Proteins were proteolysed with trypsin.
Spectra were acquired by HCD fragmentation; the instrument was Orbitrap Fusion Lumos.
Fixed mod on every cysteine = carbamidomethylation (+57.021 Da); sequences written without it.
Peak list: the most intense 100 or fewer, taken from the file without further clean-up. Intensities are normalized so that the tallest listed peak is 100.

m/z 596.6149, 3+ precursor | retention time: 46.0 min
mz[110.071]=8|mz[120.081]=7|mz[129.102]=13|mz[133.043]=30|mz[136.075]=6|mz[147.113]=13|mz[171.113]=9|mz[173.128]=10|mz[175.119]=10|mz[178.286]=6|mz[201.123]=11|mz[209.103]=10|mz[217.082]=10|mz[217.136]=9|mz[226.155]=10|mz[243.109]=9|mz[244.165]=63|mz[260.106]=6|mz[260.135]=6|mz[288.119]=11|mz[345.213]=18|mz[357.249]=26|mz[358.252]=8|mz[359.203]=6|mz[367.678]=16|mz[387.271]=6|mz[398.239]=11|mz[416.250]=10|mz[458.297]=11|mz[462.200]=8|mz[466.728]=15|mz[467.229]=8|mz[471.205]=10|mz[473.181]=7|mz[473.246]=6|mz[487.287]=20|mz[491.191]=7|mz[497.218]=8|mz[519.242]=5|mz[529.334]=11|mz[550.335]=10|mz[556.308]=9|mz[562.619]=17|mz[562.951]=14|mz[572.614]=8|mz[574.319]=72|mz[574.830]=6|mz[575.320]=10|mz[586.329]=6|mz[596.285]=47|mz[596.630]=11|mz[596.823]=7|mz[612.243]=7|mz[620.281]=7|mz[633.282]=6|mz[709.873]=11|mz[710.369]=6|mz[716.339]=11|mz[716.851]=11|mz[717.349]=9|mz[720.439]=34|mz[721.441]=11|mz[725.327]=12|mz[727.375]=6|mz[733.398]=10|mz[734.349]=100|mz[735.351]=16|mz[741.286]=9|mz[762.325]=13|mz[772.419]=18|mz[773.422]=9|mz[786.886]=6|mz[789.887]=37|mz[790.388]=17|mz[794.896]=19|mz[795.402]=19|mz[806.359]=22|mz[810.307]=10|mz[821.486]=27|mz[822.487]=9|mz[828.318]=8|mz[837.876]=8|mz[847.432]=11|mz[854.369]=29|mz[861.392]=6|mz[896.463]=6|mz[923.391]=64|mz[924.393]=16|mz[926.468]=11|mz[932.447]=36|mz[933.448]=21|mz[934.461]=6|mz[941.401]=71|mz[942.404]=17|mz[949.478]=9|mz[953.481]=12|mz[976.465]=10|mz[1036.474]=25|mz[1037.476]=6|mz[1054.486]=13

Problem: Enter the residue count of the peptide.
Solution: Residues: 16.

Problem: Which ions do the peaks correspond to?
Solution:
ion	m/z
y7	734.35
y6	574.32
b8	941.40
b8-H2O	923.39
y2	244.17
Imm-C(cam)	133.04
b7	854.37
b9-H2O	1036.47
y5	487.29
y3	345.21
b8 13C	942.40
b8-H2O 13C	924.39
y7^2+	367.68
y7 13C	735.35
b9	1054.49
y1	147.11
y1-H2O	129.10
b6	725.33
internal SL	201.12
y4-H2O	398.24
y7-H2O	716.34
y8	847.43
internal ES	217.08
internal SL-CO	173.13
y2-H2O	226.16
y4	416.25
b8^2+	471.21
y6 13C	575.32
y6-H2O	556.31
a2	217.14
b8-H2O^2+	462.20
b4	497.22
Imm-H	110.07
y15^2+	837.88
b9-H2O 13C	1037.48

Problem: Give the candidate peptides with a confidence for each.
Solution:
- IMDHVEESLCSAATPK (secure, 99%)